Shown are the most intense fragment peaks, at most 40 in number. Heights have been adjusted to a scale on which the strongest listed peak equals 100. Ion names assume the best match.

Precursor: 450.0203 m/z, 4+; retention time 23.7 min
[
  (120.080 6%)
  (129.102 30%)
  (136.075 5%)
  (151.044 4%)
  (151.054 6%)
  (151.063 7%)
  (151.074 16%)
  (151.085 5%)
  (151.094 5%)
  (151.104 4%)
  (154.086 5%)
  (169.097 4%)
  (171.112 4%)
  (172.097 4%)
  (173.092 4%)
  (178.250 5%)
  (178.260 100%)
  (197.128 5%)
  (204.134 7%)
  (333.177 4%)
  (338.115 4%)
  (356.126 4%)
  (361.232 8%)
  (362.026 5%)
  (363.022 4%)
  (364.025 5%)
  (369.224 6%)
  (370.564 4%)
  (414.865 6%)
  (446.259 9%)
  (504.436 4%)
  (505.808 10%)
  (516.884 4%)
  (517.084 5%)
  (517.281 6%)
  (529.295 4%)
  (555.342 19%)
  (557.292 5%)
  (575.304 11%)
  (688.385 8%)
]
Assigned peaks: 204.134 [y2+], 333.177 [y3+], 446.259 [y4+], 575.304 [y5+], 688.385 [y6+], 505.808 [b9++], 555.342 [b10++], 370.564 [b10+++], 129.102 [y1-H2O+], 557.292 [y5-H2O+]
Interpretation: KRATKKEPAVLELEGK
Conf.: good, 90%
Formula: C79H141N23O24
Monoisotopic mass: 1796.0520 Da
Intensity explained: 30%
Bonds covered: 6 of 15
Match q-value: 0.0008
Source protein: Adenylyl cyclase-associated protein 1 (CAP1, Q01518)
Location: 312-327
Organism: Homo sapiens
Precursor neutral mass: 1796.052 Da
Residues the ladder does not order: K1-A9, G15-K16

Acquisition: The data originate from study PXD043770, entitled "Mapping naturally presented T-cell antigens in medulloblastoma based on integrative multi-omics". Material from Homo sapiens was analysed. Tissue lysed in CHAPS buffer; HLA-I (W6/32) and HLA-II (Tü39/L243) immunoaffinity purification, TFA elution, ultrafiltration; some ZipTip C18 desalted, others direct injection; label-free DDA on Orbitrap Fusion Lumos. Conditions of this sample: material: brain tumor tissue; clinical group: medulloblastoma; extract: HLA class II immunoprecipitation (Tü39 and L243). Enzyme: none (no digestion step). Run on Orbitrap Fusion Lumos, fragmented with HCD.